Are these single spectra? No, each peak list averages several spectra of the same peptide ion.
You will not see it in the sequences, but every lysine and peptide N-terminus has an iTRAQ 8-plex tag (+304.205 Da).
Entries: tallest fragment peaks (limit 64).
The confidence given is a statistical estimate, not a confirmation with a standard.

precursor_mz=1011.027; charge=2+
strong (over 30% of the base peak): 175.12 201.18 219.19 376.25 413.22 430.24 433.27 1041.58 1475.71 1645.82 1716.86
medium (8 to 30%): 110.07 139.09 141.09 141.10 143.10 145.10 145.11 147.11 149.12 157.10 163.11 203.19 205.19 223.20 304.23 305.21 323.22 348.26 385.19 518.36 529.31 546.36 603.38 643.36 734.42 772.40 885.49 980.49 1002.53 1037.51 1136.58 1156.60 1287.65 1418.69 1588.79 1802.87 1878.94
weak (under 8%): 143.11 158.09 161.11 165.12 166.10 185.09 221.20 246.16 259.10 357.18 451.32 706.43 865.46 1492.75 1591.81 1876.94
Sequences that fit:
1) AGLGMMDGVLENVPSAR - 0.99
Chemical formula: C78[13C]7H145N24[15N]O27S2
Matched intensity: 65%
Bonds covered: 15 of 16
From protein: Uracil phosphoribosyltransferase (upp, P0A8F0)
Position in protein: 79-95
Organism: Escherichia coli
Order not fixed by the main ion series: P14-S15
Peak identities:
- b1, 376.25
- y10, 1041.58
- b2, 433.27
- y4, 430.24
- y1, 175.12
- y16, 1645.82
- y14, 1475.71
- y4-NH3, 413.22
- b3, 546.36
- y6, 643.36
- a3, 518.36
- b7, 980.49
- cleaved tag, 305.21
- b4, 603.38
- y12, 1287.65
- y8, 885.49
- b5, 734.42
- y11, 1156.60
- b9, 1136.58
- y5, 529.31
- a1, 348.26
- y15, 1588.79
- y7, 772.40
- b8, 1037.51
- y13, 1418.69
- internal GV, 157.10
- p-NH3++, 1002.53
- a5, 706.43
- b12, 1492.75
- y1-NH3, 158.09
- b6, 865.46
- y2, 246.16
- internal LEN, 357.18
- internal PS, 185.09
- b13, 1591.81

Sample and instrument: Taxon: Escherichia coli. Precursor fragmentation: HCD.